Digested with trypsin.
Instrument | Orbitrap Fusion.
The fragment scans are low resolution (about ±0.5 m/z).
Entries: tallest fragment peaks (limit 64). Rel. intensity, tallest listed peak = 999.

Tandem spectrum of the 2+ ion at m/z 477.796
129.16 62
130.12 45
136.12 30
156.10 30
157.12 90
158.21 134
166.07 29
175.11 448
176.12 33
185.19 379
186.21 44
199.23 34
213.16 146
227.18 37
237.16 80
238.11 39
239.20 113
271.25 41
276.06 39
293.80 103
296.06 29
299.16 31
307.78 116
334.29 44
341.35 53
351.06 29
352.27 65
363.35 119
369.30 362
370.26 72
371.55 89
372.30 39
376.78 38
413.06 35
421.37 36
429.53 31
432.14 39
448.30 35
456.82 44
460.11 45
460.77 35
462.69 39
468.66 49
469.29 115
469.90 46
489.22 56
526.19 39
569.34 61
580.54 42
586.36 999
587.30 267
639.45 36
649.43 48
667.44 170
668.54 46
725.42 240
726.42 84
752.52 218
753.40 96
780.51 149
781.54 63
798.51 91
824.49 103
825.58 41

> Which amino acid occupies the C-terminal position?
It is arginine (R).

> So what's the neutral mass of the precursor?
The calculation (m/z − 1.00728) × 2 returns 953.577 Da.

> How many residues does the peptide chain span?
Length: 8 residues.

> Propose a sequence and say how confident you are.
RPDVLKAR
Est. probability: 0.99

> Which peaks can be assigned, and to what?
- a1, 129.16
- y1-H2O, 157.12
- y1-NH3, 158.21
- y1, 175.11
- b2-NH3, 237.16
- y5++, 293.80
- b3-NH3, 352.27
- b3, 369.30
- b3 13C, 370.26
- y5, 586.36
- y5 13C, 587.30
- a7, 752.52
- b7, 780.51
- y7, 798.51

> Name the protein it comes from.
E3 ubiquitin-protein ligase NEDD4-like (NEDD4L, Q96PU5), residues 640 to 647.

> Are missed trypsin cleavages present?
Uncut after K6; total 1.

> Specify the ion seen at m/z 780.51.
What appears at m/z 780.51 is b7, namely the first 7 residues (RPDVLKA), charge 1+.

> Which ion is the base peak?
The peak at m/z 586.36 is y5: the last 5 residues (VLKAR), charge 1+.